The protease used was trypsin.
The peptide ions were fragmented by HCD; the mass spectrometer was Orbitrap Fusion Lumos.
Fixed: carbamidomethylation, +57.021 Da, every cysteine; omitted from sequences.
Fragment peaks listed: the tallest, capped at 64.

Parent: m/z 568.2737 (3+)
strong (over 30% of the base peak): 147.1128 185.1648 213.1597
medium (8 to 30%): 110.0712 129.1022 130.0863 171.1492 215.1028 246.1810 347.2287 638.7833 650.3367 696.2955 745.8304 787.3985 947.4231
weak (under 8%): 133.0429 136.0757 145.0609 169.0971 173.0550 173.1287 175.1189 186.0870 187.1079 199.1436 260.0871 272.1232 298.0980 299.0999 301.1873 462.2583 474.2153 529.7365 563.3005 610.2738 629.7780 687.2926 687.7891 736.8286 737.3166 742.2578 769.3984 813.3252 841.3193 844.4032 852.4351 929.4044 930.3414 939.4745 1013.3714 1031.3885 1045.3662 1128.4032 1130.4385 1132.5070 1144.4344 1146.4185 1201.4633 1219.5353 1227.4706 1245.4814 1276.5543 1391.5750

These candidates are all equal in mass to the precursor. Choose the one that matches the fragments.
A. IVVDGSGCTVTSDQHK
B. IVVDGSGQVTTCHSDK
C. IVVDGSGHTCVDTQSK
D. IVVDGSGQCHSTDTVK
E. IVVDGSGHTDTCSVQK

D
Matched b and y fragment ions: 10 for A, 12 for B, 10 for C, 18 for D and 10 for E.

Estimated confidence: very strong, 99%
Peak assignments: a2 = 185.1648 | y1 = 147.1128 | b2 = 213.1597 | y1-H2O = 129.1022 | y1-NH3 = 130.0863 | y12^2+ = 638.7833 | y6 = 650.3367 | y13^2+ = 696.2955 | y8 = 947.4231 | y7 = 787.3985 | internal-VV-CO = 171.1492 | y3 = 347.2287 | y14^2+ = 745.8304 | internal-VD = 215.1028 | y2 = 246.1810 | Imm-H = 110.0712 | y10 = 1132.5070 | y11^2+ = 610.2738 | internal-VD-CO = 187.1079 | y13-NH3^2+ = 687.7891 | y5 = 563.3005 | y13 = 1391.5750 | y12 = 1276.5543 | internal-VDG = 272.1232 | y12-H2O^2+ = 629.7780 | y13-H2O^2+ = 687.2926 | y4 = 462.2583 | internal-GS = 145.0609 | internal-CH = 298.0980 | y8^2+ = 474.2153 | y8-H2O = 929.4044 | internal-GQ = 186.0870 | Imm-C(cam) = 133.0429 | internal-DGS = 260.0871 | y14-H2O^2+ = 736.8286 | internal-DG = 173.0550 | y9-NH3^2+ = 529.7365 | internal-VV = 199.1436 | y14-NH3^2+ = 737.3166 | y11 = 1219.5353